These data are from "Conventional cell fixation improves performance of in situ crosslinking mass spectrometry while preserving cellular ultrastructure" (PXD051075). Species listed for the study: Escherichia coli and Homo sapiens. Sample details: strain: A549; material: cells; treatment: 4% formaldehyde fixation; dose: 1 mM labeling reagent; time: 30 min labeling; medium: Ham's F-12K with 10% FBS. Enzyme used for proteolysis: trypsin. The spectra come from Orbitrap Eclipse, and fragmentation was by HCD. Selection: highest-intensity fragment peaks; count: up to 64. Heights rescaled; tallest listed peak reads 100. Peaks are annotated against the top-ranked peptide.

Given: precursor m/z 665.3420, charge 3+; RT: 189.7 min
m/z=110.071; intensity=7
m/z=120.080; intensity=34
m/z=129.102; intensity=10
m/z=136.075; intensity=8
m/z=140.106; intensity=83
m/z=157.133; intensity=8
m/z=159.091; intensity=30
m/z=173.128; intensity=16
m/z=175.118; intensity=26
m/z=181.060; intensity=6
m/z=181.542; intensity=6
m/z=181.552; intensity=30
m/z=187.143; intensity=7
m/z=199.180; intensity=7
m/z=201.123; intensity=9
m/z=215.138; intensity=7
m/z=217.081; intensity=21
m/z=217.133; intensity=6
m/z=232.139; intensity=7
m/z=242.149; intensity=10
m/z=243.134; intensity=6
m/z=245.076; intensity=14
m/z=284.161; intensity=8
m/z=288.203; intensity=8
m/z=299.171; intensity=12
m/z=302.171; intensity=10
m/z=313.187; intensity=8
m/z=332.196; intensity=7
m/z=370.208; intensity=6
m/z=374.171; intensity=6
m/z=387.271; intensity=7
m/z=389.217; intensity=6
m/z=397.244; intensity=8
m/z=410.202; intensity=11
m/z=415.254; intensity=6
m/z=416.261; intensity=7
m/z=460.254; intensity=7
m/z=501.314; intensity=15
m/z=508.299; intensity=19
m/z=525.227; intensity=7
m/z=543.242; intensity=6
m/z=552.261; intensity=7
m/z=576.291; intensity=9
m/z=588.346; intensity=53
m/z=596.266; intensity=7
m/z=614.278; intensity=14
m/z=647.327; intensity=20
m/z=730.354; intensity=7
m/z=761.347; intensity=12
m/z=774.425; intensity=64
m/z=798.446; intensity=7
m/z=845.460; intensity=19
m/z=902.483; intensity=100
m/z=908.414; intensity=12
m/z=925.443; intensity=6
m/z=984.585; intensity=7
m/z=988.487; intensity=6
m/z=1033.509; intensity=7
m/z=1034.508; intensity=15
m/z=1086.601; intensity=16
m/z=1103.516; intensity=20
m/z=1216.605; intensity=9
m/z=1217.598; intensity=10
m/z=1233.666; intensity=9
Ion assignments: y8 at 902.48, y6 at 774.43, y5 at 588.35, Imm-F at 120.08, Imm-W at 159.09, y1 at 175.12, a2 at 217.08, y7 at 845.46, y9 at 1086.60, y4 at 501.31, b6 at 614.28, b2 at 245.08, b7 at 761.35, int(GGK[+56.0262]) at 299.17, b8 at 908.41, int(GK[+56.0262]) at 242.15, y10 at 1233.67, y2 at 288.20, int(GK[+56.0262]A) at 313.19, int(GK[+56.0262]AF) at 460.25, b5-18 at 525.23, int(FK[+56.0262]) at 332.20, b6-18 at 596.27, y3 at 387.27, int(FK[+56.0262]G) at 389.22, int(GGK[+56.0262]A) at 370.21, b5 at 543.24
Best hit: DEGGK[+56.0262]AFFK[+56.0262]GAWSNVLR
Confidence: 90%
Mods: propionylation on K5 and propionylation on K9; Formula: C92H136N24O26; Calculated mass: 1993.0058 Da; Mass error: -0.8 ppm; Intensity explained: 56%; Residues whose order the peaks leave open: D1-E2, G3-K5